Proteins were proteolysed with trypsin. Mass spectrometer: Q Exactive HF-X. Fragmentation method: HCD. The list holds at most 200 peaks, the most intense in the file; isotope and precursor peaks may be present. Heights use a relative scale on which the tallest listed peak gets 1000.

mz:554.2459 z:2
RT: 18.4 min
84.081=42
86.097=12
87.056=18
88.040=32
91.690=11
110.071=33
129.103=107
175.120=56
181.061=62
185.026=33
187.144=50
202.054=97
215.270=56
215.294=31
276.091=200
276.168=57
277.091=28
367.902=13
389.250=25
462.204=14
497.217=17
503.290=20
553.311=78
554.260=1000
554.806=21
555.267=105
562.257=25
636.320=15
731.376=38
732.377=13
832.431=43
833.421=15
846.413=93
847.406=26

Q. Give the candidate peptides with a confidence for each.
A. NM(+15.99)DNNNITR
Posterior probability: 99%
Other contenders: none found

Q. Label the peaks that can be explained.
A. 175.12 y1 | 276.17 y2 | 389.25 y3 | 503.29 y4 | 731.38 y6 | 846.41 y7 | 497.22 y8(2+) | 87.06 a1 | 86.10 imm(L/I) | 88.04 imm(D) | 732.38 y6 M+1

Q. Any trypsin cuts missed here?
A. No site was missed.

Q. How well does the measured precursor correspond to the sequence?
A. The error is -0.2 ppm, given a calculated m/z of 554.2460.